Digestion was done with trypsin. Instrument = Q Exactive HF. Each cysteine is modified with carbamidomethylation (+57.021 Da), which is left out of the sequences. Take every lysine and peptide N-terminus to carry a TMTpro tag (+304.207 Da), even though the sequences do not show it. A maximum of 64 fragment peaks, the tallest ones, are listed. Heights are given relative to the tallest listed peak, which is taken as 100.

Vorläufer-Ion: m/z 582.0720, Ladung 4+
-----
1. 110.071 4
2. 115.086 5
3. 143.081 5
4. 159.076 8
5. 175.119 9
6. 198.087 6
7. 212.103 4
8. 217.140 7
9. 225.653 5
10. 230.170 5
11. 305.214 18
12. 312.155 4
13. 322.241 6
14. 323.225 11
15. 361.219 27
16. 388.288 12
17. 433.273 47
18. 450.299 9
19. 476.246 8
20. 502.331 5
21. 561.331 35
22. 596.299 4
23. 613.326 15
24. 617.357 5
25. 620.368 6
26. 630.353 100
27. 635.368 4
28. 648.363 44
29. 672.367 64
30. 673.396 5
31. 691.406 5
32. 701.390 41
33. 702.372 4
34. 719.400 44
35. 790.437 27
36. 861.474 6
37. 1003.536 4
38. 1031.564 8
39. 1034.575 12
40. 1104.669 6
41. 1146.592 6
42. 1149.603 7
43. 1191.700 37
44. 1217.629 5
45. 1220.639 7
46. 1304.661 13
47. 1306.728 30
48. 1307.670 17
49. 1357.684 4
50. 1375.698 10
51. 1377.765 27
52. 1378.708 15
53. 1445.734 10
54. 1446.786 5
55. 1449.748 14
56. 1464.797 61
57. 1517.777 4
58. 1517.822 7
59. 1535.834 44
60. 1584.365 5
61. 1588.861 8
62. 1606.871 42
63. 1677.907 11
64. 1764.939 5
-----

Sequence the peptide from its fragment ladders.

In neutral form, the 4+ precursor at m/z 582.0720 has a mass of 2324.259 Da.

From a start of water plus a proton (19.018), the y ions read from the C-terminal end:
y1 175.119: +156.101 = R
y3 361.219: +186.100 = a gap, perhaps S + V
y4 476.246: +115.027 = D
y6 672.367: +196.121 = a gap, perhaps P + V
y7 1104.669: +432.302 = K(+304.21)
y8 1191.700: +87.031 = S
y9 1306.728: +115.028 = D
y10 1377.765: +71.037 = A
y11 1464.797: +87.032 = S
y12 1535.834: +71.037 = A
y13 1606.871: +71.037 = A
y14 1677.907: +71.036 = A
y15 1764.939: +87.032 = S
Going from the last y ion to the whole peptide (MH+): 560.33 = perhaps Q + Q, after taking off the terminal +304.21

Stepping through the b ions from the N-terminus, beginning from a proton (1.007):
b1 433.273: +432.266 = Q with the terminal +304.21
b2 561.331: +128.058 = Q
b3 648.363: +87.032 = S
b4 719.400: +71.037 = A
b5 790.437: +71.037 = A
b6 861.474: +71.037 = A

From these steps alone: QQSAAASADSK{196.121}D{186.100}R.

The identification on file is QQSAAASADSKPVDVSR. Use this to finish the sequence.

- PV: calculated 196.121, observed 196.121
- VS: calculated 186.100, observed 186.100
The whole peptide comes to 2324.258 Da, against 2324.259 measured.

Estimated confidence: high
Interpreted peaks: [(630.353, "b3-H2O"), (672.367, "y6"), (1464.797, "y11"), (433.273, "b1"), (1535.834, "y12"), (648.363, "b3"), (719.400, "b4"), (1606.871, "y13"), (701.390, "b4-H2O"), (1191.700, "y8"), (561.331, "b2"), (1306.728, "y9"), (790.437, "b5"), (1377.765, "y10"), (361.219, "y3"), (305.214, "intact tag"), (1677.907, "y14"), (175.119, "y1"), (159.076, "int(SA)"), (476.246, "y4"), (1588.861, "y13-H2O"), (1517.822, "y12-H2O"), (861.474, "b6"), (620.368, "a3"), (1104.669, "y7"), (1446.786, "y11-H2O"), (617.357, "int(DSK-H2O)"), (691.406, "a4"), (115.086, "int(AA-CO)"), (143.081, "int(AA)"), (1764.939, "y15"), (312.155, "int(PVD)"), (635.368, "int(DSK)"), (702.372, "b4-NH3")]